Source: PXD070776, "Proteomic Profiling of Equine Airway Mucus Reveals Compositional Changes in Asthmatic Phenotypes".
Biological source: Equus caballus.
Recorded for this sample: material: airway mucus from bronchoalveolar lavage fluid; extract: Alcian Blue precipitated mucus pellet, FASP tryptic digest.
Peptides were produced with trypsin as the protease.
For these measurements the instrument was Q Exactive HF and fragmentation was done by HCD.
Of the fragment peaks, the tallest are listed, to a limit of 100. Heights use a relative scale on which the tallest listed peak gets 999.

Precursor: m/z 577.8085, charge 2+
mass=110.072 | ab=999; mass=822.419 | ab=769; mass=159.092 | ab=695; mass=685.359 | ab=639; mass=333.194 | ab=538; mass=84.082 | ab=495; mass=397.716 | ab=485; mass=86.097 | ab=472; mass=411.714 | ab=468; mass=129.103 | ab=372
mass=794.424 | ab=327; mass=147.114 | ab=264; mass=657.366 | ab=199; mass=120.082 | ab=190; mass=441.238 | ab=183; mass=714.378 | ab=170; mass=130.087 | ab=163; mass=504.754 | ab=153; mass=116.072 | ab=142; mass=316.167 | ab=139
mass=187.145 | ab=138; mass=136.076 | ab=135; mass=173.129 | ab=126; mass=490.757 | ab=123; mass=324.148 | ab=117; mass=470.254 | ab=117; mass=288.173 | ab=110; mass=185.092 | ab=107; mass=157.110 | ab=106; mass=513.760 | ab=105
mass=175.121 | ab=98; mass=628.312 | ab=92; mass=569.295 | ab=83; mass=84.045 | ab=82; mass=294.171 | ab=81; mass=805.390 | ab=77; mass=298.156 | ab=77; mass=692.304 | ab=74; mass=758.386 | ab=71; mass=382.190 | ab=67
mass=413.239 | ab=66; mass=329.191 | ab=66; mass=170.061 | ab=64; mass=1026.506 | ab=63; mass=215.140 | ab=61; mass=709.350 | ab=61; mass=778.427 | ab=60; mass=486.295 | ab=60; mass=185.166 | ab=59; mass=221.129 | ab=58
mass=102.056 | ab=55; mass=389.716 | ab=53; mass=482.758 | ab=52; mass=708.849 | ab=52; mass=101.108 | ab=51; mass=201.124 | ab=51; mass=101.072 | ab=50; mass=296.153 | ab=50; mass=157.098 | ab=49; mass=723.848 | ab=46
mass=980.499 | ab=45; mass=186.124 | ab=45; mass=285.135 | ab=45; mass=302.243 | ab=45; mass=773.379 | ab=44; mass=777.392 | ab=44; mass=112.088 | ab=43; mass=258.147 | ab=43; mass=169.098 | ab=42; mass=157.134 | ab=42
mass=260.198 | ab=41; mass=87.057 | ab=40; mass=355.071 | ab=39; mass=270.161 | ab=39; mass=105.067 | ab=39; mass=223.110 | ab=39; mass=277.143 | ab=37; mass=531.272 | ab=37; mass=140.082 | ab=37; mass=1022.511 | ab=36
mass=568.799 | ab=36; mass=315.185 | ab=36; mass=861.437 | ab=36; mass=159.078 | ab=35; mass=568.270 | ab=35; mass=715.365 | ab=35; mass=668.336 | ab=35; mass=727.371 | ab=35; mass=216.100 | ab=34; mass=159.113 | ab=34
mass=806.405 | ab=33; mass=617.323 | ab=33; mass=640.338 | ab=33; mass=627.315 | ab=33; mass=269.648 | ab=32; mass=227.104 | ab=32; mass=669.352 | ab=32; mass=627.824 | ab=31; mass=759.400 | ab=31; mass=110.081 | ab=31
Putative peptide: RHFPFHWK [almost certain, 99%]
PTMs: none
Formula: C58H75N17O9
Mass error: +7.9 ppm
Cleavages seen: 6 of 7
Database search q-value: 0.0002
Precursor neutral mass: 1153.602 Da
Order not shown by the fragments: R1-H2
What each peak is: 84.082 -> imm. K-NH3; 101.108 -> imm. K; 110.072 -> imm. H; 112.088 -> imm. R-NH3; 120.082 -> imm. F; 129.103 -> y(1)-H2O+; 130.087 -> y(1)-NH3+; 147.114 -> y(1)+; 159.092 -> imm. W; 269.648 -> b(4)++; 277.143 -> b(2)-NH3+; 285.135 -> internal HF; 294.171 -> b(2)+; 296.153 -> internal HW-CO; 315.185 -> y(2)-H2O+; 316.167 -> y(2)-NH3+; 324.148 -> internal HW; 333.194 -> y(2)+; 382.190 -> internal HFP; 411.714 -> b(6)++; 413.239 -> a(3)+; 441.238 -> b(3)+; 470.254 -> y(3)+; 504.754 -> b(7)++; 568.270 -> internal PFHW; 568.799 -> p-H2O++; 569.295 -> p-NH3++; 617.323 -> y(4)+; 657.366 -> a(5)+; 668.336 -> b(5)-NH3+; 685.359 -> b(5)+; 714.378 -> y(5)+; 794.424 -> a(6)+; 805.390 -> b(6)-NH3+; 822.419 -> b(6)+; 861.437 -> y(6)+